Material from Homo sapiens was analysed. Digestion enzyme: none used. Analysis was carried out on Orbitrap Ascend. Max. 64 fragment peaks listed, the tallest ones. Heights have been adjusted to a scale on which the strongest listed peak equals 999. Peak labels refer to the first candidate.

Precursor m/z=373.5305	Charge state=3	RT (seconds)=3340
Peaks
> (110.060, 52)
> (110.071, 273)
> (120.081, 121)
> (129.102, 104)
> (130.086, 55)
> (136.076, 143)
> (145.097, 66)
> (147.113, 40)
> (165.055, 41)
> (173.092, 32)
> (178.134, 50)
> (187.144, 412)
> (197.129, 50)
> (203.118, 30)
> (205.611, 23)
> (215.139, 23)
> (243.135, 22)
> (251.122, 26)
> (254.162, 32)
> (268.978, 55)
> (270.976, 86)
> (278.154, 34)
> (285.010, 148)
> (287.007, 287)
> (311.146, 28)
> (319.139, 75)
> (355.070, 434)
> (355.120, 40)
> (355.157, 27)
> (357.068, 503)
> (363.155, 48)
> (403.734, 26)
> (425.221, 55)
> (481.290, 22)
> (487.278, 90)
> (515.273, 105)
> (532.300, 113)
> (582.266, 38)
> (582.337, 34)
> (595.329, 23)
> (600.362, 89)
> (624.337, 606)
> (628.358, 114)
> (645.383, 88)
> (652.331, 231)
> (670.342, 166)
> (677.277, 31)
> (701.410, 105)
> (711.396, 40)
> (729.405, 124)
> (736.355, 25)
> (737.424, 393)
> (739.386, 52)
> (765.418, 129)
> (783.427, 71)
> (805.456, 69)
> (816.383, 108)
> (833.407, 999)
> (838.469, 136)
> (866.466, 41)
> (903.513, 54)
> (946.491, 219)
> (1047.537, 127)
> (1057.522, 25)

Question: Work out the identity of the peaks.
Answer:
110.07	imm(H)
120.08	imm(F)
136.08	imm(Y)
145.10	a2
173.09	b2
319.14	y2
481.29	int. LPRN
515.27	int. PRNF
652.33	int. PRNFH
736.36	y5
816.38	y6-NH3
833.41	y6
946.49	y7
1047.54	y8

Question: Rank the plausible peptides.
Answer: {"ATLPRNFHY": "99%"}

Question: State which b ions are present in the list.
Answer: b2.